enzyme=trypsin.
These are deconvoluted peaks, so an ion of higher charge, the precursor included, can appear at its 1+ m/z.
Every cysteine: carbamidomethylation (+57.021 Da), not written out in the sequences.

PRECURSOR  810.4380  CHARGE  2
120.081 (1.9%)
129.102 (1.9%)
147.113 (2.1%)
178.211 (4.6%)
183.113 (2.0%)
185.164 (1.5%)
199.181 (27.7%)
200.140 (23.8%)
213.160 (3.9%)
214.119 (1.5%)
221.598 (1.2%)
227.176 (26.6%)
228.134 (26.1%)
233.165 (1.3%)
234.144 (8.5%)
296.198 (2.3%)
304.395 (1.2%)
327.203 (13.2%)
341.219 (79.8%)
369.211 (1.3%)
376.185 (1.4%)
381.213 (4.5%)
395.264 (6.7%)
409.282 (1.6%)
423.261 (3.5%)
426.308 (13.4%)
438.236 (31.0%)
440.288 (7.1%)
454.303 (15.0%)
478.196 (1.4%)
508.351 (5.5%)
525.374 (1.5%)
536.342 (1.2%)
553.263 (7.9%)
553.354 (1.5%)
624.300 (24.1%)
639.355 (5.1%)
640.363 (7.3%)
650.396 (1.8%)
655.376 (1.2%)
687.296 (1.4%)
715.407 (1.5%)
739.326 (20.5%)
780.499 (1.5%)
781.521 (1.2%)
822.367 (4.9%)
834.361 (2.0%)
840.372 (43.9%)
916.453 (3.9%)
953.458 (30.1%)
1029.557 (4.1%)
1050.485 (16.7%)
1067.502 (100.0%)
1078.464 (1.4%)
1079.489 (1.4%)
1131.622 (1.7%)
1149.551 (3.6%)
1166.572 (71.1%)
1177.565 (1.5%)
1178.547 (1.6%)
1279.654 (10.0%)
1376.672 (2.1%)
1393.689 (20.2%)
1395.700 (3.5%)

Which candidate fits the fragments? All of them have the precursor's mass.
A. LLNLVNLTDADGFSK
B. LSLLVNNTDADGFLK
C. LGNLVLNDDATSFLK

Candidate A: LLNLVNLTDADGFSK.

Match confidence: near certain, 99%
Peaks accounted for:
  120.081 immonium F
  129.102 y1-H2O
  147.113 y1
  185.164 int. LV-CO
  199.181 a2
  200.140 int. LN-CO
  213.160 int. LV
  214.119 int. VN
  227.176 b2
  228.134 int. LN
  234.144 y2
  327.203 int. NLV
  341.219 b3
  381.213 y3
  426.308 a4
  438.236 y4
  440.288 int. LNLV
  454.303 b4
  536.342 b5-NH3
  553.263 y5
  624.300 y6
  739.326 y7
  780.499 b7
  822.367 y8-H2O
  840.372 y8
  953.458 y9
  1067.502 y10
  1149.551 y11-NH3
  1166.572 y11
  1279.654 y12
  1376.672 y13-NH3
  1393.689 y13